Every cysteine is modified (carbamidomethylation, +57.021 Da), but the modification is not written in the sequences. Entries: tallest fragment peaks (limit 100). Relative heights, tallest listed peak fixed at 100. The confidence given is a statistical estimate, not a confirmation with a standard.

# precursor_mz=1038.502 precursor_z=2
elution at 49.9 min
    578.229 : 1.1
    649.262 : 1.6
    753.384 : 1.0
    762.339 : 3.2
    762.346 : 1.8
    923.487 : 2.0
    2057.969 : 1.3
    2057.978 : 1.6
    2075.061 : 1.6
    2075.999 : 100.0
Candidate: (pyro)-QDVDHALYIDGITINDYK, 0.90
Chemical formula: C93H138N22O32; Calculated mass: 2074.9848 Da; Matched intensity: 94%; Bonds covered: 5 of 17; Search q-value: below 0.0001; Protein match: Uncharacterized protein (D1632_13200, A0A3M7L9A7); Residues: 109-126
Peak identities: {"parent": 2076.00, "b7": 762.34, "y8": 923.49, "b6": 649.26, "b5": 578.23, "y6": 753.38}

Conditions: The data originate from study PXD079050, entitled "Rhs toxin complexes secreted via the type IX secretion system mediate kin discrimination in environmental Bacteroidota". Species sampled: Chryseobacterium nematophagum. The sample: material: culture supernatant (secreted proteins); genotype: wild type; time: overnight culture; extract: TCA precipitation. Protease for the digest: trypsin. Analysis was carried out on timsTOF HT.